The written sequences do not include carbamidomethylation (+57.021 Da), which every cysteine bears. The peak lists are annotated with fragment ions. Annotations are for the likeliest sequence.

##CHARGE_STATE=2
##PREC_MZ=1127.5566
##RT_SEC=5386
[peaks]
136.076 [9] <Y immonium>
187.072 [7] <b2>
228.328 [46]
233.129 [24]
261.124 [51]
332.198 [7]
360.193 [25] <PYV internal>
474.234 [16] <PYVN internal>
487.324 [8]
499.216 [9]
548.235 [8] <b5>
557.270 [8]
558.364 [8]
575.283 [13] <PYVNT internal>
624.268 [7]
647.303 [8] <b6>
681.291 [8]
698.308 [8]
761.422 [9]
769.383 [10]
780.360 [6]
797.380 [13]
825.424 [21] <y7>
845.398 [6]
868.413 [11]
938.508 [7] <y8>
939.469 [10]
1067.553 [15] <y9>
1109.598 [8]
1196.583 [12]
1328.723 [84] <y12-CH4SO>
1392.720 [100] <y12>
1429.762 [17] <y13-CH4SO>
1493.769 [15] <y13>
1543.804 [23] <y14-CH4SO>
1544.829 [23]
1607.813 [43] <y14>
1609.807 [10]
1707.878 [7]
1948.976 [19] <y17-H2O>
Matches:
- DATPYVNTPVEEIGLAM(ox)VYR	0.90
Theoretical neutral mass: 2253.0987 Da
Share of listed intensity explained: 58%
Backbone bonds with an ion: 8 of 19
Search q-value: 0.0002
From protein: LysM domain/BON superfamily protein (NCTC10529_01113, A0AAX2J3G1)
Residues: 335-354
Observed mass: 2253.099 Da
Order taken from the database: D1-A2, T3-Y5, P9-E11, G14-R20

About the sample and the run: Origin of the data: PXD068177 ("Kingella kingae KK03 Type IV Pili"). Material from Kingella kingae PYKK081 was analysed. Sample conditions: strain: KK03; genotype: wild type; material: purified type IV pili; medium: chocolate agar. Proteins were proteolysed with trypsin. Data acquired on Orbitrap Exploris 480.